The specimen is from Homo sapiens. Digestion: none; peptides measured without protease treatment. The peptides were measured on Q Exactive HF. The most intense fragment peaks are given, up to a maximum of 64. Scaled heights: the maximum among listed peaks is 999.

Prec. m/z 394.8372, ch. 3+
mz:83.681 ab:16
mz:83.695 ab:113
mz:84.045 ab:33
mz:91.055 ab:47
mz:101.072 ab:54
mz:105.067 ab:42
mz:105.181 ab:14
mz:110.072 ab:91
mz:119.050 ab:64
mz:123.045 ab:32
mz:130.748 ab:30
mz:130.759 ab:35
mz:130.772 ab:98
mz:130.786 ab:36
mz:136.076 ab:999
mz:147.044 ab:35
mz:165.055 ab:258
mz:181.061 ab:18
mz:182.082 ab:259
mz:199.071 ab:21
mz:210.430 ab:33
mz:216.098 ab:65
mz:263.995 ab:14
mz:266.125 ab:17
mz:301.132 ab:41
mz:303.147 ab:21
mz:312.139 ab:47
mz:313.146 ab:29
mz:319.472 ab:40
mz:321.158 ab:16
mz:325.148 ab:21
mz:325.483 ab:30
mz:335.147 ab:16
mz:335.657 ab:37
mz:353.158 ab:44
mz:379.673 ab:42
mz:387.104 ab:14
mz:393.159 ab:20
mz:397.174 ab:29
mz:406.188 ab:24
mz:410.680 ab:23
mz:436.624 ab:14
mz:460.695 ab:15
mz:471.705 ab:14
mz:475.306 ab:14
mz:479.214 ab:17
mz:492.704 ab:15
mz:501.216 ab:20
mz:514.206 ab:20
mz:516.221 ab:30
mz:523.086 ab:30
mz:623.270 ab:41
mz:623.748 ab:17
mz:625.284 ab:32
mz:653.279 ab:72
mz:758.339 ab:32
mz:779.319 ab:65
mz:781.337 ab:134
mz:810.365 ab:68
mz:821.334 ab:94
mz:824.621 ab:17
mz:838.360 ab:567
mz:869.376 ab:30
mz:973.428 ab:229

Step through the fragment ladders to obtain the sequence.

A precursor at m/z 394.8372 with charge 3+ means a neutral mass of 1181.490 Da.

b ladder, starting at 1.007 for a proton, read from the N-terminus:
b2 216.098: +215.091 = possibly N + T, or Q + S (order not shown)
b3 353.158: +137.060 = H
b4 516.221: +163.063 = Y
b5 653.279: +137.058 = H
b6 781.337: +128.058 = Q
b7 838.360: +57.023 = G
What remains between the final b ion and the whole peptide (MH+, less water)? 326.13 = possibly Y + Y

From these steps alone: <215.091>HYHQG<326.13>.

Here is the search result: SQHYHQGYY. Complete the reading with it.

The gap of 215.091 is SQ, calculated 215.091.
The gap of 326.13 is YY, calculated 326.127.
Total: 1181.489 Da calculated, 1181.490 Da from the precursor.

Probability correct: 0.99
Peak annotations:
182.08: y1+ +Y
216.10: b2+ +SQ
353.16: b3+ +H
516.22: b4+ +Y
653.28: b5+ +H
781.34: b6+ +Q
838.36: b7+ +G
501.22: b8++ +Y
199.07: b2-NH3+
335.15: b3-H2O+
821.33: b7-NH3+
410.68: b7-H2O++
492.70: b8-NH3++
625.28: a5+
810.37: a7+
266.13: int QH
301.13: int HY
84.05: imm(Q-NH3)
101.07: imm(Q)
110.07: imm(H)
136.08: imm(Y)